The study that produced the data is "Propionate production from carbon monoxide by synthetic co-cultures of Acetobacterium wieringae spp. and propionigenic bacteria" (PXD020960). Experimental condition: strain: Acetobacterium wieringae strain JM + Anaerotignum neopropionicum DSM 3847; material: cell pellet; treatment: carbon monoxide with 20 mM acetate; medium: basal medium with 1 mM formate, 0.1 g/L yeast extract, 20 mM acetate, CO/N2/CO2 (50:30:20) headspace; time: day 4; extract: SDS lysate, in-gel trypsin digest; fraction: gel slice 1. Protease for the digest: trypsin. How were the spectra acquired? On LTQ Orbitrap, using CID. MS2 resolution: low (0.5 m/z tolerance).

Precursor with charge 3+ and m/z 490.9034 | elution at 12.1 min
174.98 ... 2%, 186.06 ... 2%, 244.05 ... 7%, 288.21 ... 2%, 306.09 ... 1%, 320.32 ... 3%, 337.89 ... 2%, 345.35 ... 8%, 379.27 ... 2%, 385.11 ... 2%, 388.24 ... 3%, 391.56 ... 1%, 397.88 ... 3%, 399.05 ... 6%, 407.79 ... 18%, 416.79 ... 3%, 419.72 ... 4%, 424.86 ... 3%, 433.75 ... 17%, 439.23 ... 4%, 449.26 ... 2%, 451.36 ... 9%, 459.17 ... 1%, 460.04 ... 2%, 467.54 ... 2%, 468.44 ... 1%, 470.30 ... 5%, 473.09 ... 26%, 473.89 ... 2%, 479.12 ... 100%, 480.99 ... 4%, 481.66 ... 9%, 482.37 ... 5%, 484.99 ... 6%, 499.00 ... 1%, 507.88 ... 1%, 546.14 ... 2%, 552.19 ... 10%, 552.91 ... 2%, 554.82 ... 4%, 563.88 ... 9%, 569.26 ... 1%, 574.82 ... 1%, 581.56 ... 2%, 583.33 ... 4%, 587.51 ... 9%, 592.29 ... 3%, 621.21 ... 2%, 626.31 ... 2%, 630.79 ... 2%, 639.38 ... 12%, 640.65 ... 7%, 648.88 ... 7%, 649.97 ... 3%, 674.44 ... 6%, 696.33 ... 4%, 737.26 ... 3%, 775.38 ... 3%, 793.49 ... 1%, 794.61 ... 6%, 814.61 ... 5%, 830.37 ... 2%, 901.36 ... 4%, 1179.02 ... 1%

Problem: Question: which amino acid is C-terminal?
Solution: Arginine (R).

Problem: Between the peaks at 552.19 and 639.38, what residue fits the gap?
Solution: Here the gap is 87.19, a match for serine (S) with its residue mass of 87.03.

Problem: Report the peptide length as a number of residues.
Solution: Residues: 14.

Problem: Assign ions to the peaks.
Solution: {"288.21": "y(2)", "320.32": "b(6)(2+)", "345.35": "y(3)", "388.24": "y(7)(2+)", "407.79": "y(8)-18(2+)", "416.79": "y(8)(2+)", "433.75": "b(9)-18(2+)", "439.23": "b(4)", "451.36": "y(9)-18(2+)", "473.09": "y(4)", "473.89": "y(4) isotope", "552.19": "b(5)", "554.82": "b(11)-18(2+)", "563.88": "b(11)(2+)", "583.33": "b(12)-18(2+)", "587.51": "y(5)", "592.29": "b(12)(2+)", "639.38": "b(6)", "648.88": "b(13)(2+)", "674.44": "y(6)", "696.33": "b(7)", "775.38": "y(7)"}

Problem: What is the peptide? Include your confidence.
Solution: HDGEISGTSNQGLR - 99%